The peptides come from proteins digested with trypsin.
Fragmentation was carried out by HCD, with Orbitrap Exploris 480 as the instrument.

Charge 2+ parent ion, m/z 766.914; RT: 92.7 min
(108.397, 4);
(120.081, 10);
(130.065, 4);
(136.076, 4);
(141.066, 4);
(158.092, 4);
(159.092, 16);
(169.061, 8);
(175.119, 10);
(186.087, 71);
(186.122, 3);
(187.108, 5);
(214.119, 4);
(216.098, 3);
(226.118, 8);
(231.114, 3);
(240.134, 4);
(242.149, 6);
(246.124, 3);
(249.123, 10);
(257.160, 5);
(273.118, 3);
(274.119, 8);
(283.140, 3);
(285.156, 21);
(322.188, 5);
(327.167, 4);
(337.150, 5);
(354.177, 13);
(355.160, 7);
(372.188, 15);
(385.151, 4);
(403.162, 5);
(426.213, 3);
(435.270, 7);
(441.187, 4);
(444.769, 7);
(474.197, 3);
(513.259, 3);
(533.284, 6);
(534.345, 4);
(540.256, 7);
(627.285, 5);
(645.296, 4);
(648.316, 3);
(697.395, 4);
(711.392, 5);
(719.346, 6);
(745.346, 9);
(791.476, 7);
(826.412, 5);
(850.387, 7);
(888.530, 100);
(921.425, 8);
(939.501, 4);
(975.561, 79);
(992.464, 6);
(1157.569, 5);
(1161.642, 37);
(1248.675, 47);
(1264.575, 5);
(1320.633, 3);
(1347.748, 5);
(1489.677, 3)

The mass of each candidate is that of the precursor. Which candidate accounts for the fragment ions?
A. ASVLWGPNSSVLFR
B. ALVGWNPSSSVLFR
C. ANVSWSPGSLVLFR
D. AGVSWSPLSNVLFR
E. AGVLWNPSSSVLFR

Which one? C, ANVSWSPGSLVLFR.

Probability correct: 0.99
Fragment assignments:
* 120.081 = Imm-F
* 158.092 = a2
* 159.092 = Imm-W
* 169.061 = b2-NH3
* 175.119 = y1
* 186.087 = b2
* 186.122 = NV-CO internal
* 187.108 = VS internal
* 214.119 = NV internal
* 246.124 = SW-CO internal
* 257.160 = a3
* 274.119 = SW internal
* 285.156 = b3
* 322.188 = y2
* 354.177 = b4-H2O
* 355.160 = b4-NH3
* 372.188 = b4
* 435.270 = y3
* 444.769 = y8²⁺
* 534.345 = y4
* 540.256 = b5-H2O
* 627.285 = b6-H2O
* 645.296 = b6
* 791.476 = y7
* 888.530 = y8
* 975.561 = y9
* 1161.642 = y10
* 1248.675 = y11
* 1347.748 = y12
Further peaks fit a co-eluting peptide: GALAEIAALPQSGQAAMADWTAR, charge 3, m/z 767.05; its peaks: b3 242.149, y4 533.284, y6 719.346, y7 850.387, y8 921.425, y9 992.464, y12 1264.575, y14 1489.677